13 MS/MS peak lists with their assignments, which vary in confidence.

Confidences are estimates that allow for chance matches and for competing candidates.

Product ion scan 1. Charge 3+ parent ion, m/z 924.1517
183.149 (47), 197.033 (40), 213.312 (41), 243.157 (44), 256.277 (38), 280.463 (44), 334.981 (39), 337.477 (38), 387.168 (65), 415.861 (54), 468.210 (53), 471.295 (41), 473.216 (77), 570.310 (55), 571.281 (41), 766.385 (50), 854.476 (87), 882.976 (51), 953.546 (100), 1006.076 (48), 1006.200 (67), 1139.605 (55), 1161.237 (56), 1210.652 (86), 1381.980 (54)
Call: IRDIENLVADAVEVNIPFNNPITGF
Certainty: weak
Labelled peaks: {"int PFNN": 473.216, "b10^2+": 570.310, "b7": 854.476, "b16^2+": 882.976, "b8": 953.546, "b10": 1139.605, "b11": 1210.652}

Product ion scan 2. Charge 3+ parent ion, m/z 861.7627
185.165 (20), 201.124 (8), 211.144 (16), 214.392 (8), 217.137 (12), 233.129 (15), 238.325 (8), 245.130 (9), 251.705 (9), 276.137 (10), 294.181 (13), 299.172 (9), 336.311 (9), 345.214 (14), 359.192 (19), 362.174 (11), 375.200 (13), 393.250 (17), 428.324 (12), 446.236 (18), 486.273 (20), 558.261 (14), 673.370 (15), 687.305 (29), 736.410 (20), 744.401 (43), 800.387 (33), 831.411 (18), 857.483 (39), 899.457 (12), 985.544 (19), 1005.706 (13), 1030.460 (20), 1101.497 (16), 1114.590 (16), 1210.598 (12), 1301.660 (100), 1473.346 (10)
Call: MIDFVLSALNSDYEQLANIAAER
Certainty: strong
Labelled peaks: {"a2": 217.137, "b2": 245.130, "int ALN": 299.172, "int DFV": 362.174, "y3": 375.200, "y4": 446.236, "y6": 673.370, "y7": 744.401, "y8": 857.483, "y9": 985.544, "y10": 1114.590}

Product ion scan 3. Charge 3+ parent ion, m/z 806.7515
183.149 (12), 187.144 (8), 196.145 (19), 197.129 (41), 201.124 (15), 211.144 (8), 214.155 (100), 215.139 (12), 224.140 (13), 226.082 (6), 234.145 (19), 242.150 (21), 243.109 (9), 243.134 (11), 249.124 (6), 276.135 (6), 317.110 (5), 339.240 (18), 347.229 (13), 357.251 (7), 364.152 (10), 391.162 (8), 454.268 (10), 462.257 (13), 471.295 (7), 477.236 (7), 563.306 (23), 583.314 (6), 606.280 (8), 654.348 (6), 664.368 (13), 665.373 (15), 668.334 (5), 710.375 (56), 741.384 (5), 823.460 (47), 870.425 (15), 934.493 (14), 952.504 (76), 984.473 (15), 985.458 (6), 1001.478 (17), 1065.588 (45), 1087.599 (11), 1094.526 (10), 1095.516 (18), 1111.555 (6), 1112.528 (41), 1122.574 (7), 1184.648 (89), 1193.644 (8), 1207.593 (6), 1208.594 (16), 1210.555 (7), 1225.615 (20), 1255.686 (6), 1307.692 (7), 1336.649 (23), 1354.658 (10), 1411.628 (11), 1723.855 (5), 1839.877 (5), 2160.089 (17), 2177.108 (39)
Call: QIPLKN(deam)EASENQLEIFTDISK
Certainty: strong
Labelled peaks: {"int IP-CO": 183.149, "int IS": 201.124, "int IP": 211.144, "a2": 214.155, "int LE-CO": 215.139, "b2-H2O": 224.140, "y2": 234.145, "b2": 242.150, "int NQ": 243.109, "int LE": 243.134, "int FT": 249.124, "int PLK": 339.240, "y3": 347.229, "int FTD": 364.152, "int PLKN(deam)": 454.268, "y4": 462.257, "int IFTD": 477.236, "y5": 563.306, "int PLKN(deam)E": 583.314, "y11^2+": 654.348, "b12-H2O^2+": 668.334, "y6": 710.375, "y7": 823.460, "y8-H2O": 934.493, "y8": 952.504, "y9": 1065.588, "y10": 1193.644, "b11-H2O": 1207.593, "b11-NH3": 1208.594, "b11": 1225.615, "y11": 1307.692, "b12-NH3": 1336.649, "y15": 1723.855, "y19-NH3": 2160.089, "y19": 2177.108}

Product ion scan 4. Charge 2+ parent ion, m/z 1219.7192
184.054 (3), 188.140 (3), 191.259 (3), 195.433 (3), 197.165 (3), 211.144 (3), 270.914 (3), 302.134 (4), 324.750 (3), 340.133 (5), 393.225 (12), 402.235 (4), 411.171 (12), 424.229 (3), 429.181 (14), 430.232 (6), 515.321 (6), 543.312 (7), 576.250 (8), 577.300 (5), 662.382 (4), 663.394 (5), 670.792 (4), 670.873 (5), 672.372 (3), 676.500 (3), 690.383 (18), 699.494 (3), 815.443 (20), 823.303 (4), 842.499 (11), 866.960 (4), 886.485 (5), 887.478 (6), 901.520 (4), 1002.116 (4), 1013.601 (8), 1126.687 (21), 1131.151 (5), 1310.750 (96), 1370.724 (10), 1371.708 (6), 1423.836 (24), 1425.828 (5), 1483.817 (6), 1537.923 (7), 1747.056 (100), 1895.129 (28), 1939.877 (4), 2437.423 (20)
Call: KSDVIFPILIPTLLAPPIDAFR at M+2
Certainty: strong
Labelled peaks: {"a2": 188.140, "int PI": 211.144, "int SDV": 302.134, "y3": 393.225, "a4": 402.235, "b4": 430.232, "a5": 515.321, "b5": 543.312, "b6-H2O": 672.372, "b6": 690.383, "y7": 815.443, "y8": 886.485, "b9": 1013.601, "b10": 1126.687, "y12": 1310.750, "y13": 1423.836, "y16": 1747.056}

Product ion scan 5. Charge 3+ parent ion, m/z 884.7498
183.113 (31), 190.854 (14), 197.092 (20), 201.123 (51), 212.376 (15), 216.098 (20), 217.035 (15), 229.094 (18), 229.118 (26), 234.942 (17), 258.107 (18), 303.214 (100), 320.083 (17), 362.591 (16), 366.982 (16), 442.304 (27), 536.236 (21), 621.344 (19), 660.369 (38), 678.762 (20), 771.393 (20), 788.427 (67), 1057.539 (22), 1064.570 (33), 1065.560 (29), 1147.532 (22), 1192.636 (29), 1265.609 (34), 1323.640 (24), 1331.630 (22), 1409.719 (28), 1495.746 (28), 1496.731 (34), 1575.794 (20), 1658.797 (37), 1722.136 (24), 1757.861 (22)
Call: LDGDYNNTVYSSEQYIQELDKR at M+2
Certainty: strong
Labelled peaks: {"a2": 201.123, "int NT": 216.098, "int NN": 229.094, "b2": 229.118, "int EQ": 258.107, "y2": 303.214, "y5": 660.369, "y6-NH3": 771.393, "y6": 788.427, "y8": 1064.570, "y9": 1192.636, "y12": 1495.746, "y13": 1658.797, "y14": 1757.861}

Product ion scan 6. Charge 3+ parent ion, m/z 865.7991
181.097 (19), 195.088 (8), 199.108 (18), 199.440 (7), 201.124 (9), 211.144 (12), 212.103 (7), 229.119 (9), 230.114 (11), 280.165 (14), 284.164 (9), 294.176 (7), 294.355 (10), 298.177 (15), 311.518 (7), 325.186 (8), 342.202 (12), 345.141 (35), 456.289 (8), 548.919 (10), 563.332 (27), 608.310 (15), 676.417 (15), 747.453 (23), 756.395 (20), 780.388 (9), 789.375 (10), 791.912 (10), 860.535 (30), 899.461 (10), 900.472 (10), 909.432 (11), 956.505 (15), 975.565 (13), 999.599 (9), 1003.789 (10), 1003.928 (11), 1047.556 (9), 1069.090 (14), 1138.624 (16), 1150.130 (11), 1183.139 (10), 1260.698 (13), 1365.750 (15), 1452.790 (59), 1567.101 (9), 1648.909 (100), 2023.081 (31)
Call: PTVLDNLGHPVSGGLYDLALGAFLR
Certainty: strong
Labelled peaks: {"b2-H2O": 181.097, "int GH": 195.088, "b2": 199.108, "int TV": 201.124, "int LD": 229.119, "b3-H2O": 280.165, "int PVS": 284.164, "b3": 298.177, "y5": 563.332, "y6": 676.417, "y7": 747.453, "y8": 860.535, "y9": 975.565, "y10": 1138.624, "y13": 1365.750, "y14": 1452.790, "y16": 1648.909}

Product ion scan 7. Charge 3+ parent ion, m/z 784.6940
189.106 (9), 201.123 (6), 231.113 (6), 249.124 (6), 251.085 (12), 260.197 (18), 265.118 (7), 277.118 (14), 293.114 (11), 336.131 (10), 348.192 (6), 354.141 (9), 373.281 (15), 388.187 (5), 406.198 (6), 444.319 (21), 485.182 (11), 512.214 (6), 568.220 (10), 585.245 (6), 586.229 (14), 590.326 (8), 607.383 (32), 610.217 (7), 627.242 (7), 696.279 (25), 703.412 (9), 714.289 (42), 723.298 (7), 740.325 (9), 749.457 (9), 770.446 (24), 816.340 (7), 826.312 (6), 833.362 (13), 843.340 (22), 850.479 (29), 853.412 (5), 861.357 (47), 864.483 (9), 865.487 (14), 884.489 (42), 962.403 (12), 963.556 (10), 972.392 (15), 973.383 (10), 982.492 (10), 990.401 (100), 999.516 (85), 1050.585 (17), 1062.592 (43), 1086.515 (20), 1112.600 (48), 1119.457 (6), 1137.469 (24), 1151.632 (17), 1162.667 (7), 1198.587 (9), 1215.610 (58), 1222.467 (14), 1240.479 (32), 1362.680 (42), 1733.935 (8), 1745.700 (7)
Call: ESHMTQFEFCLDNYYALLK
Certainty: very strong
Labelled peaks: {"int FE-CO": 249.124, "int FC": 251.085, "y2": 260.197, "int FE": 277.118, "b3-H2O": 336.131, "int YAL": 348.192, "b3": 354.141, "y3": 373.281, "y4": 444.319, "b4": 485.182, "int NYYA": 512.214, "b5-H2O": 568.220, "b5": 586.229, "y5": 607.383, "b6-H2O": 696.279, "b6": 714.289, "y6": 770.446, "a7": 833.362, "b7-H2O": 843.340, "b7": 861.357, "y7": 884.489, "a8": 962.403, "b8-H2O": 972.392, "b8-NH3": 973.383, "y8-NH3": 982.492, "b8": 990.401, "y8": 999.516, "y9": 1112.600, "b9-H2O": 1119.457, "b9": 1137.469, "y10-NH3": 1198.587, "y10": 1215.610, "b10-H2O": 1222.467, "b10": 1240.479, "y11": 1362.680, "b14": 1745.700}

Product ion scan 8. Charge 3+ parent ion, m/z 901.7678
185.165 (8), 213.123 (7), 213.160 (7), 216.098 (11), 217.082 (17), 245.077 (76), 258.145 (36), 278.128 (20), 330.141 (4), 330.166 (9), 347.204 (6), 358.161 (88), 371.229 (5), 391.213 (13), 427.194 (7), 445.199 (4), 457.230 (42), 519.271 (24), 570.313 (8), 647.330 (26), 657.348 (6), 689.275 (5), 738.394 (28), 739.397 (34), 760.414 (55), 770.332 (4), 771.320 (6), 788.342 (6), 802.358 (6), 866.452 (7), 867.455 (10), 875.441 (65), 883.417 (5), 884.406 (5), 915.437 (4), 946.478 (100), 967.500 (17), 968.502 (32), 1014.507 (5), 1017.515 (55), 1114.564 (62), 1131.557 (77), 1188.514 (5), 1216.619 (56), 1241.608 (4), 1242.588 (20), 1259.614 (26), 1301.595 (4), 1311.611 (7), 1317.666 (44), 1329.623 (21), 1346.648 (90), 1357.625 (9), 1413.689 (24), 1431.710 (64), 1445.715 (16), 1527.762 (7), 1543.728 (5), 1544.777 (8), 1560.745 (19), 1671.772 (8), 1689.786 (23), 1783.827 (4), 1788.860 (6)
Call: (fo)-SNPYPQISESSLLFKDALDYMEK
Certainty: very weak
Close rivals: VPNEDGSAFTGSNLSVELKQEYYR - very weak
The fragments do not clearly separate these candidates.
Labelled peaks (top candidate): {"y2-H2O": 258.145, "b8": 915.437, "y10-H2O": 1241.608, "y10-NH3": 1242.588, "y10": 1259.614, "y15": 1788.860}

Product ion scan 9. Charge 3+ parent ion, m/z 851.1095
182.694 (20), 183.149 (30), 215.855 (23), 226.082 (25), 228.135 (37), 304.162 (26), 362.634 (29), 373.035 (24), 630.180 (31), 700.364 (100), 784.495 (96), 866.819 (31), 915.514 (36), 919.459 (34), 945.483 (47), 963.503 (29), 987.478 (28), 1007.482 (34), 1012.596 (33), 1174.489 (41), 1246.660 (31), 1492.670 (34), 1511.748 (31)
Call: LNHELSKISESLIKTDFYEQR at M+1
Certainty: very weak
Labelled peaks: {"b2": 228.135, "b5^2+": 304.162, "y11^2+": 700.364, "y16-H2O^2+": 963.503, "y12-NH3": 1511.748}

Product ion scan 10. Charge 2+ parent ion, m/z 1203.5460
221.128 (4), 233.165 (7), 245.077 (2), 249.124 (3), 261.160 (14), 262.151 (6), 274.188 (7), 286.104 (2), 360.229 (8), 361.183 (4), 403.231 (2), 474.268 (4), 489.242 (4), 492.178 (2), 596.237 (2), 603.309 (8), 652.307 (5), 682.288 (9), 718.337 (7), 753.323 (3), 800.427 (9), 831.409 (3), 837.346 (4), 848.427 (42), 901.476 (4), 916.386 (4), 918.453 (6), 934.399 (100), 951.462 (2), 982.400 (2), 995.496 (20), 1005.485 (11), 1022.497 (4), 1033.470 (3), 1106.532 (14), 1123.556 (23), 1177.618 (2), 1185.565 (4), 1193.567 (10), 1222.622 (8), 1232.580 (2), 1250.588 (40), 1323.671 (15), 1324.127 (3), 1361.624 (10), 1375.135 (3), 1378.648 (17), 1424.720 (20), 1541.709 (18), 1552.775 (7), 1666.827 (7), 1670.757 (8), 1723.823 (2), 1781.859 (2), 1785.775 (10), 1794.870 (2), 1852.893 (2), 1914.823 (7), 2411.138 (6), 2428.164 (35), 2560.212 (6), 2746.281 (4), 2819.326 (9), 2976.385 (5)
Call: IFVMEDEYQGSTSSIDEAEVR at M+1
Certainty: very strong
Labelled peaks: {"a2": 233.165, "b2": 261.160, "y2": 274.188, "b3": 360.229, "y3": 403.231, "y4": 474.268, "y5": 603.309, "y6": 718.337, "y8": 918.453, "y9": 1005.485, "y10": 1106.532, "y11": 1193.567, "y12-H2O": 1232.580, "y12": 1250.588, "y13-NH3": 1361.624, "y13": 1378.648, "y14": 1541.709, "y15": 1670.757, "y16": 1785.775, "y17": 1914.823}

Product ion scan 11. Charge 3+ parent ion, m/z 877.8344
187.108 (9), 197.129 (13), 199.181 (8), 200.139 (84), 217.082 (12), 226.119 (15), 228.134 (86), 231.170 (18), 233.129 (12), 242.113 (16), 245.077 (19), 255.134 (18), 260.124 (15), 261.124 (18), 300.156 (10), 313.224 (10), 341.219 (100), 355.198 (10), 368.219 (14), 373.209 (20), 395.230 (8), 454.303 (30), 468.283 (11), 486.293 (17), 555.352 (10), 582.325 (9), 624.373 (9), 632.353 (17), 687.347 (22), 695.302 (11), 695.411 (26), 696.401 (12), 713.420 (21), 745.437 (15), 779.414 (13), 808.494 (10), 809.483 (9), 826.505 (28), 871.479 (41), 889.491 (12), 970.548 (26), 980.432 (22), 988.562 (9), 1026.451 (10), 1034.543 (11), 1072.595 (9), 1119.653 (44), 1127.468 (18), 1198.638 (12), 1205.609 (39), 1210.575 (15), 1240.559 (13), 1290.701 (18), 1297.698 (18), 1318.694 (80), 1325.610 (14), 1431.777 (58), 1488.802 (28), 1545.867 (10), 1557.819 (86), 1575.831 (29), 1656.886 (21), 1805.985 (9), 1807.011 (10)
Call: NILITSALPYVNNVPHLGNIIGSVL
Certainty: strong
Labelled peaks: {"a2": 200.139, "b2": 228.134, "y2": 231.170, "int TSA-H2O": 242.113, "int TSA": 260.124, "a3": 313.224, "b3": 341.219, "int ITSA": 373.209, "b4": 454.303, "b5": 555.352, "b6-H2O": 624.373, "int PHLGNI": 632.353, "int PYVNNV": 687.347, "b7-H2O": 695.411, "b7": 713.420, "b8-H2O": 808.494, "b8-NH3": 809.483, "b8": 826.505, "b20^2+": 1072.595, "y11": 1119.653, "y15": 1545.867, "y17": 1805.985}

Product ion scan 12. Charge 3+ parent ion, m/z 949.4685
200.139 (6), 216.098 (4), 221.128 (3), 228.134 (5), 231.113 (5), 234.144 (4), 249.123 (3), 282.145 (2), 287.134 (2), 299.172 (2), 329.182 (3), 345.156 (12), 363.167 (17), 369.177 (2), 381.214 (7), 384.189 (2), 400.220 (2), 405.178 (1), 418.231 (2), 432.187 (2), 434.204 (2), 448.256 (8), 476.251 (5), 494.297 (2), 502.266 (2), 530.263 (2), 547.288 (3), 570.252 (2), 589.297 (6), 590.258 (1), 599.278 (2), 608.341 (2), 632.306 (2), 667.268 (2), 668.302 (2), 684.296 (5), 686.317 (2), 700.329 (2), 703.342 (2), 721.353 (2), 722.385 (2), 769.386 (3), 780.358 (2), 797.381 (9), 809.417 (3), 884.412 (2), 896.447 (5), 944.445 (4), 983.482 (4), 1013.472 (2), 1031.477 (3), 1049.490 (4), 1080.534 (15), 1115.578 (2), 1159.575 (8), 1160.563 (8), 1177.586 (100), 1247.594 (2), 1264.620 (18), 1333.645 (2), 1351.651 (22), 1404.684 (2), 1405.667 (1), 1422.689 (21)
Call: LSQDDNFKFTNIASSPPSSSNNIFSK at M+1
Certainty: moderate
Close rivals: LSQDDN(deam)FKFTNIASSPPSSSNNIFSK - very weak
Deamidation and a 13C precursor both add about 1 Da.
Labelled peaks (top candidate): {"int NI-CO": 200.139, "int SQ": 216.098, "int FT-CO": 221.128, "int NI": 228.134, "int FT-H2O": 231.113, "y2": 234.144, "int FT": 249.123, "int SPP": 282.145, "int NIA": 299.172, "b3": 329.182, "int FTN-H2O": 345.156, "int FTN": 363.167, "int SSPP": 369.177, "y3": 381.214, "int TNIA": 400.220, "int FTNI": 476.251, "y4": 494.297, "int PPSSSN": 570.252, "y11^2+": 589.297, "y5": 608.341, "b12-H2O^2+": 703.342, "y6": 722.385, "y7": 809.417, "y8": 896.447, "y9": 983.482, "y10": 1080.534, "y11-H2O": 1159.575, "y11-NH3": 1160.563, "y11": 1177.586, "y12-NH3": 1247.594, "y12": 1264.620, "y13-H2O": 1333.645, "y13": 1351.651, "y14-H2O": 1404.684, "b12-H2O": 1405.667, "y14": 1422.689}

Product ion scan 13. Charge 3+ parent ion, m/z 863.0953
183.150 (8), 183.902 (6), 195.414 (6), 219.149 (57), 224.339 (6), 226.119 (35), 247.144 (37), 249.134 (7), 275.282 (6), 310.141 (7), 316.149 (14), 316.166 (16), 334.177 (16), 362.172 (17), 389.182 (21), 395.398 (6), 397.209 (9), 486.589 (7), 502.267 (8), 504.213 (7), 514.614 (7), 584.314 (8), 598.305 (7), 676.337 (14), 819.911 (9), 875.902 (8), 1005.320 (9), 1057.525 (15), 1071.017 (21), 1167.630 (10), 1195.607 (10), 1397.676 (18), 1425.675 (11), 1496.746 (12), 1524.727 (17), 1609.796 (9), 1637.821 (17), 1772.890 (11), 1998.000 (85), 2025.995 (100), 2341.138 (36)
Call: not identified

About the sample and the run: The material is from Saccharomyces cerevisiae. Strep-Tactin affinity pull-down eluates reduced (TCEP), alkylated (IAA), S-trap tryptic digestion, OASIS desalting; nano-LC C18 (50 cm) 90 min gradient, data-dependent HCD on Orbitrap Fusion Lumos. The digestion used trypsin. Run on Orbitrap Fusion Lumos. Charge deconvolution was applied to those fragments whose charge was readable.